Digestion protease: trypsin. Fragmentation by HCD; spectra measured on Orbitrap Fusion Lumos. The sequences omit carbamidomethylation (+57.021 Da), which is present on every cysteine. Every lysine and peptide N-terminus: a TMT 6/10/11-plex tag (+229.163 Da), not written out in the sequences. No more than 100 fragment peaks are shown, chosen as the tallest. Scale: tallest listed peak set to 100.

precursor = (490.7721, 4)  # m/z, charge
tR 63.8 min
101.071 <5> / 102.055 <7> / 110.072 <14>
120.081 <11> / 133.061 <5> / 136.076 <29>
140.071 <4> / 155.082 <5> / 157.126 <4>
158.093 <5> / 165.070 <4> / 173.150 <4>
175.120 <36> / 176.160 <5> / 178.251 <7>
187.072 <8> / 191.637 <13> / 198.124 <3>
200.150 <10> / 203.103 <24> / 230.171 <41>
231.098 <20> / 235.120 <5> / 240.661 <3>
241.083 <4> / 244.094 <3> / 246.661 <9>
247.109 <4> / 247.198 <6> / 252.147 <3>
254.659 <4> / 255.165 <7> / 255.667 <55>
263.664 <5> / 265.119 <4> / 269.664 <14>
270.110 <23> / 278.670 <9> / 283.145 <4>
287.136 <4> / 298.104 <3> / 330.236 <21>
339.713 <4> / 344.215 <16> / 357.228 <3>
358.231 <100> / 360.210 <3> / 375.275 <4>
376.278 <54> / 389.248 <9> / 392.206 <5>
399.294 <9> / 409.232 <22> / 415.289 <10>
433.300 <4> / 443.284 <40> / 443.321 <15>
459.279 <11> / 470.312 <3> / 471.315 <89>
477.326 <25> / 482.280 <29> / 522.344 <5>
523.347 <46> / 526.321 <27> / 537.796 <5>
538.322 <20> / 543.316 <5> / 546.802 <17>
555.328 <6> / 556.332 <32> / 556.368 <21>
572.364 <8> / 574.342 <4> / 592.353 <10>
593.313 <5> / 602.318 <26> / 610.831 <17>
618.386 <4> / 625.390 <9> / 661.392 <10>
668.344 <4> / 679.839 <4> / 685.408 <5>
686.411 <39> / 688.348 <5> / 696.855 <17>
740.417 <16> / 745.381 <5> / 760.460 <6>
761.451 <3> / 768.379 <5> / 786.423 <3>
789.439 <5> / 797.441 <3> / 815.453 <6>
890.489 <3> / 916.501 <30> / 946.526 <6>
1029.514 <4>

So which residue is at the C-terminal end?
R, arginine.

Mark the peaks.
101.071 = Q immonium; 102.055 = E immonium; 110.072 = H immonium; 158.093 = y1-NH3; 175.120 = y1; 230.171 = intact tag; 270.110 = internal-PGD; 330.236 = a1; 339.713 = y5++; 358.231 = b1; 389.248 = y6++; 392.206 = y3-NH3; 409.232 = y3; 443.321 = a2; 471.315 = b2; 482.280 = y8++; 537.796 = y9-H2O++; 546.802 = y9++; 602.318 = y10-NH3++; 610.831 = y10++; 625.390 = b4; 661.392 = y5-NH3; 668.344 = y11++; 688.348 = y12-NH3++; 696.855 = y12++; 740.417 = b5; 745.381 = y13++; 760.460 = y6-NH3; 946.526 = y8-NH3

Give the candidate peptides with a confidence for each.
QLPGDQEGEVLRPHR
How sure: 0.99
Next best: nothing close

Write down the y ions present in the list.
y1, y3, y5, y6, y8, y9, y10, y11, y12 and y13.

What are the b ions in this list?
b1, b2, b4 and b5.

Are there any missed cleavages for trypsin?
No missed cleavages.